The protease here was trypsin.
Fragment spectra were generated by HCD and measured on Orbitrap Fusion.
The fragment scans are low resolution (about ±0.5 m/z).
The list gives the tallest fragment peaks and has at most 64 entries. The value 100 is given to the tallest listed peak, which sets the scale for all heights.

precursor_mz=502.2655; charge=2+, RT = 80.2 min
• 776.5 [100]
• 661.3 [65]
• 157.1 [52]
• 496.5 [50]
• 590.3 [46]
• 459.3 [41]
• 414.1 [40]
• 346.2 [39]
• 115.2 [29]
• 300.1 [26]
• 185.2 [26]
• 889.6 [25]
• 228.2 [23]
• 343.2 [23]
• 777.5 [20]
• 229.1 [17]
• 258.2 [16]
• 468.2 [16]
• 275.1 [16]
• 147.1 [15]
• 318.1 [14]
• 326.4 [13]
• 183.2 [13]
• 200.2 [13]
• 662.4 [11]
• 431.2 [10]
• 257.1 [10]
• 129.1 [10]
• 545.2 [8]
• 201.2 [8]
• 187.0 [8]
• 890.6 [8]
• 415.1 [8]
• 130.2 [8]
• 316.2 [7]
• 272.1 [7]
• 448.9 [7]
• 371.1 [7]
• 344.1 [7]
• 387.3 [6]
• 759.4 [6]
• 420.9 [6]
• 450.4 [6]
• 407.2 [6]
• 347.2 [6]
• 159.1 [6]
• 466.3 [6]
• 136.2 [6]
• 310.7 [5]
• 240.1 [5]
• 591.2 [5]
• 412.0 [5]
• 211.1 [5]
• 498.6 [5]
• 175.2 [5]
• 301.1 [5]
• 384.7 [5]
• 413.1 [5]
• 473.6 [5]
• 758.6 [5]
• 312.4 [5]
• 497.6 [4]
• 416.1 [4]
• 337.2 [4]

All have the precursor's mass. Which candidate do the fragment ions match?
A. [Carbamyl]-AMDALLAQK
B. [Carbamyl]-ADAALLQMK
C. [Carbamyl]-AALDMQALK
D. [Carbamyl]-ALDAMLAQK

D
For the b and y ions, the match counts are 8 for A, 6 for B, 7 for C and 13 for D.

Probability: 0.85
Fragment matches:
* 147.1 = y1
* 275.1 = y2
* 346.2 = y3
* 459.3 = y4
* 590.3 = y5
* 661.3 = y6
* 776.5 = y7
* 889.6 = y8
* 115.2 = b1
* 228.2 = b2
* 343.2 = b3
* 414.1 = b4
* 545.2 = b5
* 129.1 = y1-H2O
* 257.1 = y2-H2O
* 258.2 = y2-NH3
* 759.4 = y7-NH3
* 200.2 = a2
* 415.1 = b4 M+1
* 591.2 = y5 M+1
* 662.4 = y6 M+1
* 777.5 = y7 M+1
* 890.6 = y8 M+1